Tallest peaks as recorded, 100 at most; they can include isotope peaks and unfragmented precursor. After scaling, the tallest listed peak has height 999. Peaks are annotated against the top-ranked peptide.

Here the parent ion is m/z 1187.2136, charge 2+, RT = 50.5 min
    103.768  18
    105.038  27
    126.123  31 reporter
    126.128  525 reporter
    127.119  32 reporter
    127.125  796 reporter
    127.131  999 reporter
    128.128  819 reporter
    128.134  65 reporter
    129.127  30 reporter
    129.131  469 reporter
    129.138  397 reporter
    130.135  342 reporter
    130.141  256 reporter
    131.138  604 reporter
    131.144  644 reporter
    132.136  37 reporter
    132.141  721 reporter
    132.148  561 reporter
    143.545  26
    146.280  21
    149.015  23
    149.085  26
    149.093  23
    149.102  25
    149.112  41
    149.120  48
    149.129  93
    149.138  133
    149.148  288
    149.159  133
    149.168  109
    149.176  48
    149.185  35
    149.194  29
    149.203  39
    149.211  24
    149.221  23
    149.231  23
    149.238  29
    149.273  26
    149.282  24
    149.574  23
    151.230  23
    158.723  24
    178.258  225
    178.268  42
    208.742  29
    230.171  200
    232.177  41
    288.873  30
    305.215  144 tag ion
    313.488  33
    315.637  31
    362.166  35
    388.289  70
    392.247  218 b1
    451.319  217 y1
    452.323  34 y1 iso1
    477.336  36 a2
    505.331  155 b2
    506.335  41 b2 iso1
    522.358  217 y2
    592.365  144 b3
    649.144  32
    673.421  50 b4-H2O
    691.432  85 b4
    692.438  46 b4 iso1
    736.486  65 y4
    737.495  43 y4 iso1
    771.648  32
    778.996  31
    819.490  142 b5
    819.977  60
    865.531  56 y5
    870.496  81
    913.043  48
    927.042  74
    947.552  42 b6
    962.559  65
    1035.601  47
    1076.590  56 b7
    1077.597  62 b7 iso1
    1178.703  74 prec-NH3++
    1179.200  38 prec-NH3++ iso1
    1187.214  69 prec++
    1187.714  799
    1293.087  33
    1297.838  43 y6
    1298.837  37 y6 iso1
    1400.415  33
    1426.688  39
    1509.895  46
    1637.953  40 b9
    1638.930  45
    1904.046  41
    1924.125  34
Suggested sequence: [+304.2071]-SISVQQEK[+304.2071]ETIAK[+304.2071] (near certain, 99%)
Mods: a TMTpro tag on the N-terminus, a TMTpro tag on K8 and a TMTpro tag on K13
Mass error: +1.3 ppm
Share of listed intensity explained: 72%
Backbone bonds with an ion: 11 of 12
Protein: ATP synthase peripheral stalk subunit b, mitochondrial (Atp5pb, Q9CQQ7)
Position in protein: 226-238
Organism: Mus musculus
Neutral mass: 2372.413 Da

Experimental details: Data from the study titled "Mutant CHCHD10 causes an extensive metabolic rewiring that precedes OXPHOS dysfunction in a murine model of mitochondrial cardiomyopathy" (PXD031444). The specimen is from Mus musculus. Experimental condition: material: heart. The proteins underwent trypsin digestion. These are HCD spectra acquired on Orbitrap Fusion Lumos.